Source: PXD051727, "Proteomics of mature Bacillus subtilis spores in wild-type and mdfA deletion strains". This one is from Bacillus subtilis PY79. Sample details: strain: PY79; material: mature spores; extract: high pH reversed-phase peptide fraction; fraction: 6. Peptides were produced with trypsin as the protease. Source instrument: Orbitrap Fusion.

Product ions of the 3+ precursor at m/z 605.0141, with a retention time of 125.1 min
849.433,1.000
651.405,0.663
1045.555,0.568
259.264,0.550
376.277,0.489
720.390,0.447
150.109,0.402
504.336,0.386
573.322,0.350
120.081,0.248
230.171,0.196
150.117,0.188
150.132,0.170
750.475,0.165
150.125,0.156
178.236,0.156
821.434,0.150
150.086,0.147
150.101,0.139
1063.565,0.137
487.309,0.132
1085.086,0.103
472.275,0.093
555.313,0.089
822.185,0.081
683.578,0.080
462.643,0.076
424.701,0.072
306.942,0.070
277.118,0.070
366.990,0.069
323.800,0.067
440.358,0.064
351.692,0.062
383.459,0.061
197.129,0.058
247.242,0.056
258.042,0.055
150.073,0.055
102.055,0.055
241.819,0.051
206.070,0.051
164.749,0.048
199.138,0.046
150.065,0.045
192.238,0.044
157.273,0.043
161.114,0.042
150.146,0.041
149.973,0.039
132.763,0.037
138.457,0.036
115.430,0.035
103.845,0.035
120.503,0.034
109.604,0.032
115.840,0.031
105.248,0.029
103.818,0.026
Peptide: [TMT6plex]-NQTFELTVFQK[TMT6plex], 0.99
PTMs: a TMT 6/10/11-plex tag on the N-terminus and a TMT 6/10/11-plex tag on K11; Elemental formula: C78[13C]8H135N17[15N]2O23; Calculated monoisotopic mass: 1812.0187 Da; Precursor error: +1.0 ppm; Source protein: Uncharacterized protein YkuJ (ykuJ, O34588); Organism: Bacillus subtilis; Neutral mass: 1812.020 Da
Peak labels:
849.433,1.000 <b5>
651.405,0.663 <y3>
1045.555,0.568 <b7-H2O>
259.264,0.550 <none>
376.277,0.489 <y1>
720.390,0.447 <b4>
150.109,0.402 <none>
504.336,0.386 <y2>
573.322,0.350 <b3>
120.081,0.248 <immonium F>
230.171,0.196 <whole tag>
150.117,0.188 <none>
150.132,0.170 <none>
750.475,0.165 <y4>
150.125,0.156 <none>
178.236,0.156 <none>
821.434,0.150 <a5>
150.086,0.147 <none>
150.101,0.139 <none>
1063.565,0.137 <b7>
487.309,0.132 <y2-NH3>
1085.086,0.103 <none>
472.275,0.093 <b2>
555.313,0.089 <b3-H2O>
822.185,0.081 <none>
683.578,0.080 <none>
462.643,0.076 <none>
424.701,0.072 <none>
306.942,0.070 <none>
277.118,0.070 <internal FE>
366.990,0.069 <none>
323.800,0.067 <none>
440.358,0.064 <none>
351.692,0.062 <none>
383.459,0.061 <none>
197.129,0.058 <none>
247.242,0.056 <none>
258.042,0.055 <none>
150.073,0.055 <none>
102.055,0.055 <immonium E>
241.819,0.051 <none>
206.070,0.051 <none>
164.749,0.048 <none>
199.138,0.046 <none>
150.065,0.045 <none>
192.238,0.044 <none>
157.273,0.043 <none>
161.114,0.042 <none>
150.146,0.041 <none>
149.973,0.039 <none>
132.763,0.037 <none>
138.457,0.036 <none>
115.430,0.035 <none>
103.845,0.035 <none>
120.503,0.034 <none>
109.604,0.032 <none>
115.840,0.031 <none>
105.248,0.029 <none>
103.818,0.026 <none>